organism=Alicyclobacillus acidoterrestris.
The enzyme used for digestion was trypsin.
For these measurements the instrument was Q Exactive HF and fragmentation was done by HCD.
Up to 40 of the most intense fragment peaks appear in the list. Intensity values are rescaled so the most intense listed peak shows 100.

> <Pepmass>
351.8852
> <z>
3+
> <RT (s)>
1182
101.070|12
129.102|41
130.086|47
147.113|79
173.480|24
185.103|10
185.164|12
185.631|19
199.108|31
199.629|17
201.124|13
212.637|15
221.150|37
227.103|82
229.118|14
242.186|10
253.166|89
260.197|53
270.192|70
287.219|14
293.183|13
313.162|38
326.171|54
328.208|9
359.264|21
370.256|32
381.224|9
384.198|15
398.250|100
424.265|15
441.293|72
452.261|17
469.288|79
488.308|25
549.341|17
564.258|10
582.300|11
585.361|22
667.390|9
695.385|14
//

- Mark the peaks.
  101.070 is immonium Q, 129.102 is y1-H2O, 130.086 is y1-NH3, 147.113 is y1, 199.108 is internal PE-CO, 199.629 is b3(2+), 201.124 is internal EV-CO, 227.103 is internal PE, 229.118 is internal EV, 242.186 is y2-H2O, 253.166 is b2-NH3, 260.197 is y2, 270.192 is b2, 293.183 is y5(2+), 326.171 is internal PEV, 359.264 is y3, 370.256 is a3, 381.224 is b3-NH3, 398.250 is b3, 441.293 is a4, 452.261 is b4-NH3, 469.288 is b4, 488.308 is y4, 585.361 is y5, 667.390 is a6, 695.385 is b6

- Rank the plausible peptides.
  #1 IRQAPEVLK	99%

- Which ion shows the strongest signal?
  m/z 398.250 represents b3, namely the first 3 residues (IRQ), charge 1+.

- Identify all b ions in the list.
  b2, b3, b4 and b6.

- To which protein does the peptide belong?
  Adenosyl-hopene transferase HpnH (hpnH, A0A9E6ZJS2), residues 49 to 57.